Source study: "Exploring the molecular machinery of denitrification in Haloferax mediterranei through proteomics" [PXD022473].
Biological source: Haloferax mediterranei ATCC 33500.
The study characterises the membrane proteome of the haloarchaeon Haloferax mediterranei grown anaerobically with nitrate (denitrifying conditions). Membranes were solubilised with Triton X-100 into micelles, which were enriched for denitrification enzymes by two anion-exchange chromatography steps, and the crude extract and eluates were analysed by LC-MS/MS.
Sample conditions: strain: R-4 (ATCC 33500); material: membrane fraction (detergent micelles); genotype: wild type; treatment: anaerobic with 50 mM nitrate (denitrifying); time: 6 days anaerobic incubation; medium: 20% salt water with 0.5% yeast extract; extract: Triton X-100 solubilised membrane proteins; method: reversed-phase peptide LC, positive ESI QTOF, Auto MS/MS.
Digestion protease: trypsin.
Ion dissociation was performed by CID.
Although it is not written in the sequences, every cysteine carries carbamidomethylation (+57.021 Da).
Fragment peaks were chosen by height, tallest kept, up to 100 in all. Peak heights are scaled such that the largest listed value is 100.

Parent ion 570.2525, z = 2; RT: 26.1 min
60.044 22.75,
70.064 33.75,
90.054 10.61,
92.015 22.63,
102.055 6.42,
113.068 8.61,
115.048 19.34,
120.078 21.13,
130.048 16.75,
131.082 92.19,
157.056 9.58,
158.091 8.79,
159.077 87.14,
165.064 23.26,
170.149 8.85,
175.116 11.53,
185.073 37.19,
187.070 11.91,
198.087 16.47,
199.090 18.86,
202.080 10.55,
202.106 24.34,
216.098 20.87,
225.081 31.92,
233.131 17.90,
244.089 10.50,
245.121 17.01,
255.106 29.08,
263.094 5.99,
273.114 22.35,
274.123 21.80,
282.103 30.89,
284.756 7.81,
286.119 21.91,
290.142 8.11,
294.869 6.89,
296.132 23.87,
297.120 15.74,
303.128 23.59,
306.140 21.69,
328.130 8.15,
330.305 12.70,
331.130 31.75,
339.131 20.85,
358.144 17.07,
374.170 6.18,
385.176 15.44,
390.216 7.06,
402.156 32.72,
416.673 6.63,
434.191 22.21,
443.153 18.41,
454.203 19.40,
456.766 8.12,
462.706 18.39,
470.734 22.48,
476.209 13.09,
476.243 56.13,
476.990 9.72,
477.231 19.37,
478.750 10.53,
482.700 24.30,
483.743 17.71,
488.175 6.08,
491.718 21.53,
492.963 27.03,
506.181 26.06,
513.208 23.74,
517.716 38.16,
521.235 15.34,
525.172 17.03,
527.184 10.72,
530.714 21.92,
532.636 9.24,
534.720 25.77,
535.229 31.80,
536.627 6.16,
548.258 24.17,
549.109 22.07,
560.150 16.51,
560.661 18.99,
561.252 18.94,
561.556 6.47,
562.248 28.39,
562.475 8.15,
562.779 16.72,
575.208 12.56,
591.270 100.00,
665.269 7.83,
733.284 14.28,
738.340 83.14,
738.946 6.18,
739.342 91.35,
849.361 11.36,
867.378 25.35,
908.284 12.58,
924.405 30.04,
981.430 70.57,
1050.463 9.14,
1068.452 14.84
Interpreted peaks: 175.116 = y1 +R | 290.142 = y2 +D | 476.243 = y4 +SV | 591.270 = y5 +D | 738.340 = y6 +F | 867.378 = y7 +E | 434.191 = y7(2+) | 924.405 = y8 +G | 462.706 = y8(2+) | 981.430 = y9 +G | 1068.452 = y10 +S | 534.720 = y10(2+) | 159.077 = b2 +AS | 216.098 = b3 +G | 273.114 = b4 +G | 402.156 = b5 +E | 158.091 = y1-NH3 | 849.361 = y7-H2O | 482.700 = y9-NH3(2+) | 1050.463 = y10-H2O | 198.087 = b3-H2O | 255.106 = b4-H2O | 733.284 = b8-H2O | 131.082 = a2 | 245.121 = a4 | 561.252 = p-H2O(2+) | 202.080 = internal SGG | 244.089 = internal GGE | 60.044 = immonium S | 102.055 = immonium E | 120.078 = immonium F
Top candidate: ASGGEFDSVDR
Confidence: very high
Chemical formula: C46H70N14O20 | Theoretical neutral mass: 1138.4891 Da | Precursor mass error: +1.2 ppm | Bonds covered: 9 of 10 | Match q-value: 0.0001 | Protein: Large ribosomal subunit protein eL19 (rpl19A, I3R7P1) | Position in protein: 127-137 | Residues the ladder does not order: S8-V9